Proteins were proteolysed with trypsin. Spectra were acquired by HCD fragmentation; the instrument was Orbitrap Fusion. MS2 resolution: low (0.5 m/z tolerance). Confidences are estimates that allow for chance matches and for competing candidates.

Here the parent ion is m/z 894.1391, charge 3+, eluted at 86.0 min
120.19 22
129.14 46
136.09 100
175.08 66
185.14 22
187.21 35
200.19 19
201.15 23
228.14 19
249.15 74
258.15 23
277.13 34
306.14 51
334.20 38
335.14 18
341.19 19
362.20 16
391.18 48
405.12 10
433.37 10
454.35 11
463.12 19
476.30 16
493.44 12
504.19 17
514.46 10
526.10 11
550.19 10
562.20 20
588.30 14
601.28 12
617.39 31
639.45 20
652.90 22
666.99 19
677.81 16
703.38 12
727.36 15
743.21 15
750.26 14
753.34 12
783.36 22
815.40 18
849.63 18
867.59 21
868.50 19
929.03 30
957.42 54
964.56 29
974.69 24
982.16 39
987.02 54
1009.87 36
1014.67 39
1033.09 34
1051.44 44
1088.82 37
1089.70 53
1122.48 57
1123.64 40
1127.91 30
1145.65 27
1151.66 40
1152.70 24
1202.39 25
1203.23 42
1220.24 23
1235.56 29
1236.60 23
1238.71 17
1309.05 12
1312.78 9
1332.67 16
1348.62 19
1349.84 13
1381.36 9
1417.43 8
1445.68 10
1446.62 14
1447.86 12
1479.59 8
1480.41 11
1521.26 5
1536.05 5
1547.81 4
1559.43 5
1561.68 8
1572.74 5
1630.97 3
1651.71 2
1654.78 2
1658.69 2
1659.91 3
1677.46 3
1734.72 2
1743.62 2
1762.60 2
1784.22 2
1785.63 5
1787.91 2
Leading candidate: YLNLLDYSHNVLLASDVEQFAKK
Estimated confidence: 99%
Modified residues: none | Calculated monoisotopic mass: 2679.3908 Da | Intensity explained: 37% | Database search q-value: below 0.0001 | Order not shown by the fragments: Y1-L2, L5-H9, N10-V11, D16-V17, E18-K23
Peak assignments: 129.14 y1-18, 136.09 imm Y, 249.15 a2, 258.15 y2-17, 277.13 b2, 391.18 b3, 476.30 y4-17 or a4, 504.19 b4, 617.39 b5 or b10(2+), 666.99 b11(2+), 750.26 y6, 815.40 b14(2+), 964.56 y8, 1051.44 y9, 1088.82 y19(2+), 1122.48 y10, 1123.64 y10 13C, 1145.65 y20(2+), 1202.39 y21(2+), 1235.56 y11, 1236.60 y11 13C, 1332.67 b11, 1348.62 y12, 1445.68 b12, 1561.68 y14